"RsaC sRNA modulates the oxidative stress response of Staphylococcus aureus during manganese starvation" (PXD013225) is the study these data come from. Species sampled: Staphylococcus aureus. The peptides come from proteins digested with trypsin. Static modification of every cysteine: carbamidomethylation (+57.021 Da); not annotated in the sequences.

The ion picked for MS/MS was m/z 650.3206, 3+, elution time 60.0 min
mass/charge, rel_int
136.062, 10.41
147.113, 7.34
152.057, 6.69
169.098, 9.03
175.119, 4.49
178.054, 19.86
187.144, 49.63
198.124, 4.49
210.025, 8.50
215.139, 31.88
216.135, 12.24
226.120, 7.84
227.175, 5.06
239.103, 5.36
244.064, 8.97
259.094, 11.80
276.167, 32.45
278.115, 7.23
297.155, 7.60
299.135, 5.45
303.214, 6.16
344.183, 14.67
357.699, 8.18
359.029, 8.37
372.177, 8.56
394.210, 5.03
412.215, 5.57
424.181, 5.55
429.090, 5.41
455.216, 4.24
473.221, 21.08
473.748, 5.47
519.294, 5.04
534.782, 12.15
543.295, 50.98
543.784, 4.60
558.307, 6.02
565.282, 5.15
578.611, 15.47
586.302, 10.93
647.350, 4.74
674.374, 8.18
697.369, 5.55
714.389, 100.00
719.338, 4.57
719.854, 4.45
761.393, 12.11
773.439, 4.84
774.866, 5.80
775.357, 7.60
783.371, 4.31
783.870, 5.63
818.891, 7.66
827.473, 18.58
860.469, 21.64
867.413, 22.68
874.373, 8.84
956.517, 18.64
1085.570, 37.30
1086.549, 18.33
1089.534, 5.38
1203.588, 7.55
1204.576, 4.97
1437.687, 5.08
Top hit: SKPAQSFNNDVNQKDTR (prob. 0.99)
Molecular formula: C80H129N27O30; Mass error: +0.1 ppm; Cleavages seen: 12 of 16; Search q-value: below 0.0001; Residues the ladder does not order: S1-K2, S6-F7, N9-D10, K14-D15
Ion assignments: 276.167 is y2 | 867.413 is y15++ | 860.469 is y7 | 578.611 is y15+++ | 216.135 is b2 | 761.393 is y6 | 818.891 is y14++ | 1203.588 is y10 | 774.866 is y13-NH3++ | 783.870 is y13++ 13C | 1089.534 is y9 | 1437.687 is y12 | 519.294 is y4 | 647.350 is y5 | 719.338 is y12++ | 175.119 is y1 | 198.124 is b2-H2O | 783.371 is y13++
Probably co-isolated: TLEELPENARK/2 at m/z 650.35, with 147.113 is y1 | 215.139 is b2 | 303.214 is y2 | 344.183 is b3 | 714.389 is y6 | 827.473 is y7 | 956.517 is y8 | 1085.570 is y9